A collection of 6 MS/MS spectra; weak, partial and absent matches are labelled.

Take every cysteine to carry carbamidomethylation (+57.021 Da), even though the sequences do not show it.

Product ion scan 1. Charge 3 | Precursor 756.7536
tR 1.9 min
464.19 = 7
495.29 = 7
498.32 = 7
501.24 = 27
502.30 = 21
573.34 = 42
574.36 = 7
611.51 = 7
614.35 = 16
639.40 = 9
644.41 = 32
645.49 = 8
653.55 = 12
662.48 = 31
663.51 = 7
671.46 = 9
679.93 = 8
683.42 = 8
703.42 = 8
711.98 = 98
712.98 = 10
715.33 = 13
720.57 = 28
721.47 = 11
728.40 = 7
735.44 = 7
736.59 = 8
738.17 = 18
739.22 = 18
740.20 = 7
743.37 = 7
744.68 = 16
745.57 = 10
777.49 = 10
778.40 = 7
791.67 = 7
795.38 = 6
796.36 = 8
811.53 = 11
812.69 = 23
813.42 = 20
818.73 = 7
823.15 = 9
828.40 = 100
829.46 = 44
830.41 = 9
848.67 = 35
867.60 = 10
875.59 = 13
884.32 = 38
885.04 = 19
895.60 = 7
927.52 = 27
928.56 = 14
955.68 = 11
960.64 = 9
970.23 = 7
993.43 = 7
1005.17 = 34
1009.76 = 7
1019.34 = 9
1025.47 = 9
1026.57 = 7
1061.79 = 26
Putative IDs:
1) ACVGIITNPVNTTVAIAAE[+14.0157]VLK (90%)
Mods: methylation on E19; Share of listed intensity explained: 53%; Cleavages seen: 13 of 21; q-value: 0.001; Residues the ladder does not order: A1-C2, V3-I5, P9-V10, N11-T13, V14-I16
Assigned peaks: y4 at 502.30; y5 at 573.34; y6 at 644.41; y9 at 927.52; y14++ at 720.57; y15++ at 777.49; y20++ at 1019.34; b5 at 501.24; b6 at 614.35; b7 at 715.33; b10 at 1025.47; b13++ at 671.46; b16++ at 813.42; b17++ at 848.67; b19++ at 955.68; b20++ at 1005.17; b21++ at 1061.79; b13-H2O++ at 662.48; y8 or y16++ at 828.40; b18++ or y17++ at 884.32; y5 13C at 574.36; y6 13C at 645.49; y9 13C at 928.56

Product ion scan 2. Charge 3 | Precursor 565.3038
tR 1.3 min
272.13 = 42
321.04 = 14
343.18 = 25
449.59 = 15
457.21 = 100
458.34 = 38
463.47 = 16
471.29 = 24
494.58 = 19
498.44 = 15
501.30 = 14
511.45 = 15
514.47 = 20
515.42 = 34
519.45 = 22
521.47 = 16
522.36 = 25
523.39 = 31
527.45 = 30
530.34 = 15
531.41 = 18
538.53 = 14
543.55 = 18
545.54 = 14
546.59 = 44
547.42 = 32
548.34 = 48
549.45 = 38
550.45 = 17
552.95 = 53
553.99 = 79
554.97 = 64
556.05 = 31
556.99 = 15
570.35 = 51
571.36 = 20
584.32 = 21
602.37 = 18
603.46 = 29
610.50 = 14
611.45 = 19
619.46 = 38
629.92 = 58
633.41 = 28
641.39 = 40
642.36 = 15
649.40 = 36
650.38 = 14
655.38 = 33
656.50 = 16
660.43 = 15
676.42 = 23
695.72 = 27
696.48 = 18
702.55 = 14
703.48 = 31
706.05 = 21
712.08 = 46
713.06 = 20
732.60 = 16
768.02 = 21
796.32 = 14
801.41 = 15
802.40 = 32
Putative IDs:
1) LHILGVM[+31.9898]EQAINAPR (85%)
Mods: dioxidation on M7; Share of listed intensity explained: 30%; Cleavages seen: 7 of 14; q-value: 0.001; Residues the ladder does not order: L1-V6, M7-E8, P14-R15
Assigned peaks: y2 at 272.13; y3 at 343.18; y4 at 457.21; y5 at 570.35; y6 at 641.39; y9++ at 531.41; b6 at 633.41; b8++ at 463.47; b9++ at 527.45; b11++ at 619.46; b12++ at 676.42; b13++ at 712.08; y4 13C at 458.34; y5 13C at 571.36; y6 13C at 642.36

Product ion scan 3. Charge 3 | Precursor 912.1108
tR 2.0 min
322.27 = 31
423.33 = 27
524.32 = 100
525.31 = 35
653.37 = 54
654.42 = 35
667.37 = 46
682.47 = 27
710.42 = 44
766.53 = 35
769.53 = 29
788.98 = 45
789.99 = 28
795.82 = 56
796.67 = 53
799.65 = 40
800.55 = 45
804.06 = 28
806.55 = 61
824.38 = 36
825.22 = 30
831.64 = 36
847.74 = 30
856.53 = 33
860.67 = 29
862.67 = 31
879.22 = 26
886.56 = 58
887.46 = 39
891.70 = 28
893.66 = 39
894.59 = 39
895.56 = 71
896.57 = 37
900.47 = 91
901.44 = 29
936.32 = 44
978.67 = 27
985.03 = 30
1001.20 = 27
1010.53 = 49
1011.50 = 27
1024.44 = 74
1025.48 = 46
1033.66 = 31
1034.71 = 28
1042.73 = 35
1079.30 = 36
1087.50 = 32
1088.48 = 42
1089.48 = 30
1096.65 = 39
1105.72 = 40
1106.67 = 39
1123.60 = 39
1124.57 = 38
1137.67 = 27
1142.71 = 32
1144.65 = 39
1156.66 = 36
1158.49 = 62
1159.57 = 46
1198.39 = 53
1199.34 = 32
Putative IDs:
1) AHYVLM[+15.9949]NVE[+14.0157]APQEVIDELETTFR (25%)
2) AH[+15.9949]YVLMNVE[+14.0157]APQEVIDELETTFR (5%)
Assigned peaks for the leading candidate: y2 at 322.27; y4 at 524.32; y5 at 653.37; y6 at 766.53; y7 at 895.56; y8 at 1010.53; y9 at 1123.60; y13++ at 788.98; y14++ at 824.38; b9 at 1087.50; b14++ at 806.55; b17++ at 985.03; b20++ at 1156.66; y3 or b7++ at 423.33; y4 13C at 525.31; y7 13C at 896.57; y8 13C at 1011.50

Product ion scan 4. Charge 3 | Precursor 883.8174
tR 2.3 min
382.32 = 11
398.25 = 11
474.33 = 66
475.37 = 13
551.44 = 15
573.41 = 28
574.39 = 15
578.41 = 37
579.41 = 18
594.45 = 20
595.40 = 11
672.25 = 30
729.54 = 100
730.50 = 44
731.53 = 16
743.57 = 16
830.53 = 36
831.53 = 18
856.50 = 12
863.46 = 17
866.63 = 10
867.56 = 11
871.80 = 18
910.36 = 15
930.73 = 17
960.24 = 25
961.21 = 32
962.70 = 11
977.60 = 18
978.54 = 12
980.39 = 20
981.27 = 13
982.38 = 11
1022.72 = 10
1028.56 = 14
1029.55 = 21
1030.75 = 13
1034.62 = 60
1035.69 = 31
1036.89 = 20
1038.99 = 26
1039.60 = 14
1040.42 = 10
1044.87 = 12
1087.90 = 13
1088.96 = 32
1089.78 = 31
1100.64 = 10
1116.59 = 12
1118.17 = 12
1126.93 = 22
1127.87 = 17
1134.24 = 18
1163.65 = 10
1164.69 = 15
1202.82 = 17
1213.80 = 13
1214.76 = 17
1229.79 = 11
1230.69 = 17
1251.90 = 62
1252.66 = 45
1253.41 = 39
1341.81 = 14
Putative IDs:
1) [+42.0106]-LGANPVPLQLAIGAEEGFTGVVDLVK (75%)
Assigned peaks: y4 at 474.33; y5 at 573.41; y7 at 729.54; y8 at 830.53; y9 at 977.60; y10 at 1034.62; y11 at 1163.65; y22++ at 1126.93; b4 at 398.25; b6 at 594.45; b11 at 1116.59; b12 at 1229.79; b19++ at 961.21; b21++ at 1038.99; b22++ at 1088.96; b24++ at 1202.82; y20++ or b10-NH3 at 1028.56; y4 13C at 475.37; b6 13C at 595.40; y7 13C at 730.50; y8 13C at 831.53; y9 13C at 978.54; y10 13C at 1035.69

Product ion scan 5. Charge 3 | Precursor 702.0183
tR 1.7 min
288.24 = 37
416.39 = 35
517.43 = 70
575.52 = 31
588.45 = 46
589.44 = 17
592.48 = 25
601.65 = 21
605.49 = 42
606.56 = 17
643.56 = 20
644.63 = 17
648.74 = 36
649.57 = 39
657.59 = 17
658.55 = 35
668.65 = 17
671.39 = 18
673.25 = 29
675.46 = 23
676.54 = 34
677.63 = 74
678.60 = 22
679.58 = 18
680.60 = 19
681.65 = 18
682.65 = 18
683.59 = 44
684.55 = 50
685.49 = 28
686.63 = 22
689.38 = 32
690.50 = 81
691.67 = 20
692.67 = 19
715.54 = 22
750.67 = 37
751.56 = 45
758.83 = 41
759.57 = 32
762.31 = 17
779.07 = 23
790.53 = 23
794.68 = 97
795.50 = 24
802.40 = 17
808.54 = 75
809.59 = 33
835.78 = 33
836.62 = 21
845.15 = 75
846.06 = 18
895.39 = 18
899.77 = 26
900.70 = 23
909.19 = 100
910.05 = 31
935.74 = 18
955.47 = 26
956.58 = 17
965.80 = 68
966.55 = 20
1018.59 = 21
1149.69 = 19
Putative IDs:
1) [+42.0106]-IHAEVPLSEMFGYATQLR (75%)
Assigned peaks: y2 at 288.24; y3 at 416.39; y4 at 517.43; y5 at 588.45; y6 at 751.56; y7 at 808.54; y8 at 955.47; b5 at 592.48; b6 at 689.38; b7 at 802.40; b9 at 1018.59; b10 at 1149.69; b10++ at 575.52; b11++ at 648.74; b12++ at 677.63; b13++ at 758.83; b14++ at 794.68; b15++ at 845.15; b16++ at 909.19; b17++ at 965.80; y7-H2O at 790.53; b6-H2O at 671.39; b12-H2O++ at 668.65; y5 13C at 589.44; y7 13C at 809.59; y8 13C at 956.58

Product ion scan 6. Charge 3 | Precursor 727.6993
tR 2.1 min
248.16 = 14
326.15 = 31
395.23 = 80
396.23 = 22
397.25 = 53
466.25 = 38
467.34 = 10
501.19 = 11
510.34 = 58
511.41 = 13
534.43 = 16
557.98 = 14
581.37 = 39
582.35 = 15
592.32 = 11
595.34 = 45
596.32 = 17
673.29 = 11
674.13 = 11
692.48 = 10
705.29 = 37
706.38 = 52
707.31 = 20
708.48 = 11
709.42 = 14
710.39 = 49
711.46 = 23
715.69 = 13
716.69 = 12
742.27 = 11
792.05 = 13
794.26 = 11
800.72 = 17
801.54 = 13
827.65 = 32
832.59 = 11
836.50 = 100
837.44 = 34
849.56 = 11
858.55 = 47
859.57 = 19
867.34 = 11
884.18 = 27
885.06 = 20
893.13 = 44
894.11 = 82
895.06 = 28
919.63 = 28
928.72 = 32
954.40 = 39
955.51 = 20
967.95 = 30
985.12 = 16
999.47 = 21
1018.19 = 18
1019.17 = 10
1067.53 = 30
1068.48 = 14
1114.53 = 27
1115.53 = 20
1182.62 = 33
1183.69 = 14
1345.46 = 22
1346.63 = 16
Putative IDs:
1) [+42.0106]-LGLALAEDEIDYLQEAFTK (90%)
Mods: acetylation on the N-terminus; Share of listed intensity explained: 78%; Cleavages seen: 15 of 18; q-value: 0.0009; Residues the ladder does not order: L1-G2, D8-E9, L13-Q14
Assigned peaks: y2 at 248.16; y3 at 395.23; y4 at 466.25; y5 at 595.34; y7 at 836.50; y8 at 999.47; y9 at 1114.53; y9++ at 557.98; y15++ at 893.13; y16++ at 928.72; y17++ at 985.12; b3 at 326.15; b4 at 397.25; b5 at 510.34; b6 at 581.37; b7 at 710.39; b9 at 954.40; b10 at 1067.53; b10++ at 534.43; b11 at 1182.62; b12++ at 673.29; b15++ at 858.55; b16++ at 894.11; b17++ at 967.95; b18++ at 1018.19; y6-NH3 at 706.38; y13-H2O++ at 792.05; y16-H2O++ at 919.63; b7-H2O at 692.48; b15-H2O++ at 849.56; y3 13C at 396.23; y4 13C at 467.34; b5 13C at 511.41; b6 13C at 582.35; y5 13C at 596.32; y6-NH3 13C at 707.31; b7 13C at 711.46; y7 13C at 837.44; b9 13C at 955.51; b10 13C at 1068.48; y9 13C at 1115.53; b11 13C at 1183.69

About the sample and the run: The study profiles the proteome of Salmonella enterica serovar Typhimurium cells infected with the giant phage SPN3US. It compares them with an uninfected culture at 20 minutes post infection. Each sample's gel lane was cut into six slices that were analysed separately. Cells pelleted and boiled in SDS buffer; SDS-PAGE with six gel slices per lane; TCEP reduction, iodoacetamide alkylation, trypsin digestion; label-free HPLC-ESI-MS/MS on an LTQ Orbitrap Velos Pro. Digestion enzyme: trypsin. Measured on LTQ Orbitrap Velos. Fragments were measured at unit resolution, so match them within 0.5 m/z.